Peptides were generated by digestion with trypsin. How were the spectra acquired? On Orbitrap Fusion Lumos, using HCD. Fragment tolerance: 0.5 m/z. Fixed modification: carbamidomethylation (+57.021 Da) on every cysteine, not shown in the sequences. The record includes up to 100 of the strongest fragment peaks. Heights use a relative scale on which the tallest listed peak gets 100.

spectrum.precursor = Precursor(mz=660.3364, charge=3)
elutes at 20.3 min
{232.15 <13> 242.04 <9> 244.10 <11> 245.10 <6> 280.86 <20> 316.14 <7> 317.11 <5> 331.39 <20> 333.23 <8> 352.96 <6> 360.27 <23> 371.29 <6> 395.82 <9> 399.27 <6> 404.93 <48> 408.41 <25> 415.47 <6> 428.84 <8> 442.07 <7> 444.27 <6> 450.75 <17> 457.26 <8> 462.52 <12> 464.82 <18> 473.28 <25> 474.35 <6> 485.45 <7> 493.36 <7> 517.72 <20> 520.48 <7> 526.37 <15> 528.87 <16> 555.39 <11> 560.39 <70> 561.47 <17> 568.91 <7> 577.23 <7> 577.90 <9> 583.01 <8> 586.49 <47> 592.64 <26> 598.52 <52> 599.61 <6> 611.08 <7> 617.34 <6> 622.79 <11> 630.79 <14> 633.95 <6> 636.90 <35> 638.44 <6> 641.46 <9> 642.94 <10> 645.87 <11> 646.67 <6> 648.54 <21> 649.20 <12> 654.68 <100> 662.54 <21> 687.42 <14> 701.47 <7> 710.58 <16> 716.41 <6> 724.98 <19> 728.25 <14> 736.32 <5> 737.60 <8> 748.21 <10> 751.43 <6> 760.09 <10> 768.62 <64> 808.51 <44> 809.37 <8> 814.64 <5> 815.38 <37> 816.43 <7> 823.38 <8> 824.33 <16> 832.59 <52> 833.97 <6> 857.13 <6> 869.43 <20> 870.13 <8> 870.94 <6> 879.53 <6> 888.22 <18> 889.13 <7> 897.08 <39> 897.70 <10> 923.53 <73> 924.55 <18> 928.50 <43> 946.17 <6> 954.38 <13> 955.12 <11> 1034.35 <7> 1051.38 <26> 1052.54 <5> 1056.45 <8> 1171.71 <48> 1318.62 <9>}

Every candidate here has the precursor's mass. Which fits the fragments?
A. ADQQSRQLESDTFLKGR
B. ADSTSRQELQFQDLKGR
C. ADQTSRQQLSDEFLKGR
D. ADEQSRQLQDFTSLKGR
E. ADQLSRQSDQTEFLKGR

The answer is D. b and y ions with a match: 16 for A, 8 for B, 6 for C, 32 for D and 7 for E.

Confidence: confident
Interpreted peaks:
y(2)+: 232.15
y(3)+: 360.27
y(4)+: 473.28
y(5)+: 560.39
y(5)++: 280.86
y(6)++: 331.39
y(7)+: 808.51
y(7)++: 404.93
y(8)+: 923.53
y(8)++: 462.52
y(9)++: 526.37
y(10)++: 583.01
y(12)++: 724.98
y(13)++: 768.62
y(14)++: 832.59
y(14)+++: 555.39
y(15)++: 897.08
y(15)+++: 598.52
y(16)++: 954.38
y(16)+++: 636.90
b(3)+: 316.14
b(4)+: 444.27
b(6)+: 687.42
b(7)+: 815.38
b(7)++: 408.41
b(8)+: 928.50
b(8)++: 464.82
b(9)+: 1056.45
b(9)++: 528.87
b(10)+: 1171.71
b(10)++: 586.49
b(11)+: 1318.62
b(12)++: 710.58
p-H2O+++: 654.68
y(4)+ 13C: 474.35
y(5)+ 13C: 561.47
y(7)+ 13C: 809.37
b(7)+ 13C: 816.43
y(8)+ 13C: 924.55